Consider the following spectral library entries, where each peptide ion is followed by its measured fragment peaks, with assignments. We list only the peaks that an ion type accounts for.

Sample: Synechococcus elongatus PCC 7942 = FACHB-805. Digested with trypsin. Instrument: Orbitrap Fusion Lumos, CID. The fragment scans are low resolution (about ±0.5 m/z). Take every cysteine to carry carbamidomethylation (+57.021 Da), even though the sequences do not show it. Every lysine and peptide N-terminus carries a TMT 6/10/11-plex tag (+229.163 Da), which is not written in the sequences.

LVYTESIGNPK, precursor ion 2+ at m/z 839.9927
315.24:10 [a1] 343.26:29 [b1] 376.26:14 [y1] 414.32:6 [a2] 442.35:35 [b2]
443.35:11 [b2 M+1] 473.36:100 [y2] 474.35:17 [y2 M+1] 587.39:9 [y3 or b3-H2O] 605.42:32 [b3]
606.41:7 [b3 M+1] 644.43:67 [y4] 645.42:15 [y4 M+1] 706.49:22 [b4] 707.47:7 [b4 M+1]
757.53:14 [y5] 758.53:5 [y5 M+1] 817.53:20 [b5-H2O] 818.47:8 [b5-H2O M+1] 831.25:35 [p-H2O++]
844.54:9 [y6] 845.52:4 [y6 M+1] 904.47:12 [b6-H2O] 922.54:24 [b6] 923.56:12 [b6 M+1]
973.58:11 [y7] 974.61:6 [y7 M+1] 1017.56:24 [b7-H2O] 1018.68:12 [b7-H2O M+1] 1035.58:19 [b7]
1036.56:10 [b7 M+1] 1074.62:28 [y8] 1075.60:12 [y8 M+1] 1092.65:19 [b8] 1093.64:10 [b8 M+1]
1178.72:7 [a9] 1206.66:43 [b9] 1207.66:29 [b9 M+1] 1237.65:32 [y9] 1238.66:19 [y9 M+1]
1336.72:20 [y10] 1337.72:12 [y10 M+1]
How sure: almost certain

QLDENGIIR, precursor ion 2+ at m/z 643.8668
230.15:8 [y4++] 271.19:3 [y2-NH3] 330.25:8 [a1] 358.24:20 [b1] 359.30:2 [b1 M+1]
401.25:3 [y3] 458.43:2 [y4] 471.32:10 [b2] 555.28:3 [y5-NH3] 572.36:30 [y5]
573.40:10 [y5 M+1] 586.36:100 [b3] 587.40:28 [b3 M+1] 635.18:34 [p-H2O++] 683.35:7 [y6-H2O]
687.42:2 [a4] 701.39:79 [y6] 702.41:28 [y6 M+1] 715.39:20 [b4] 716.43:8 [b4 M+1]
799.50:3 [y7-NH3] 816.47:13 [y7] 817.46:6 [y7 M+1] 829.54:4 [b5] 830.46:2 [b5 M+1]
886.45:19 [b6] 887.62:9 [b6 M+1] 929.55:20 [y8] 930.65:9 [y8 M+1] 971.58:6 [a7]
999.52:24 [b7] 1000.54:12 [b7 M+1] 1112.62:19 [b8] 1113.59:8 [b8 M+1]
How sure: almost certain

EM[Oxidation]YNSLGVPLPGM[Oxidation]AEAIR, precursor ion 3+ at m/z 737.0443
430.83:17 [y8++] 520.91:45 [b7++] 535.95:100 [y10++] 570.45:47 [b8++] 585.42:4 [y11++]
614.05:4 [y12++] 670.56:3 [y13++] 675.35:6 [b10++] 783.37:3 [b4] 860.50:25 [y8]
870.49:4 [b5] 983.51:5 [b6] 1017.97:3 [b17++] 1040.53:29 [b7] 1041.51:9 [b7 M+1]
1070.63:88 [y10] 1071.62:28 [y10 M+1] 1139.65:45 [b8] 1140.63:16 [b8 M+1] 1226.73:1 [y12]
How sure: almost certain

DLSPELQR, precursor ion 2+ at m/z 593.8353
175.15:7 [y1] 286.25:6 [y2-NH3] 345.23:39 [b1] 416.33:72 [y3] 417.31:13 [y3 M+1]
430.33:8 [a2] 458.35:23 [b2] 545.40:52 [y4 or b3] 584.73:57 [p-H2O++] 642.47:27 [y5 or b4]
729.47:25 [y6] 730.48:8 [y6 M+1] 743.47:10 [a5] 771.49:100 [b5] 772.47:32 [b5 M+1]
842.53:42 [y7] 843.55:19 [y7 M+1] 884.58:34 [b6] 885.54:11 [b6 M+1] 1012.63:26 [b7]
1013.59:11 [b7 M+1]
How sure: almost certain

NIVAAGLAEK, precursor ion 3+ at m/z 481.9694
376.27:38 [y1] 377.41:5 [y1 M+1] 378.24:7 [b6++] 434.75:71 [b7++] 436.24:17 [y7-NH3++ or y7-H2O++]
470.18:100 [b8++] 487.29:5 [y2-H2O] 505.30:61 [y2] 506.33:8 [y2 M+1] 534.75:26 [b9++]
558.35:4 [y3-H2O] 576.41:34 [y3] 577.41:5 [y3 M+1] 627.42:4 [b4] 698.50:5 [b5]
755.42:22 [b6] 756.50:3 [b6 M+1] 868.57:6 [b7]
How sure: almost certain

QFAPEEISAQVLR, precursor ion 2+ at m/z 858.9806
330.24:10 [a1] 358.26:36 [b1] 359.28:7 [b1 M+1] 477.34:14 [a2] 505.36:47 [b2]
506.33:13 [b2 M+1] 548.42:13 [a3] 576.37:76 [b3] 577.39:19 [b3 M+1] 673.47:11 [b4 or y6]
786.55:24 [y7] 787.60:11 [y7 M+1] 802.40:17 [b5] 803.50:7 [b5 M+1] 850.37:32 [p-H2O++]
915.57:17 [y8] 916.58:7 [y8 M+1] 931.54:26 [b6] 932.52:11 [b6 M+1] 1044.60:16 [y9 or b7]
1141.68:100 [y10] 1142.64:59 [y10 M+1] 1202.57:5 [b9] 1212.65:33 [y11] 1213.68:19 [y11 M+1]
1359.73:36 [y12] 1360.75:25 [y12 M+1] 1542.78:7 [b12] 1543.77:6 [b12 M+1]
How sure: almost certain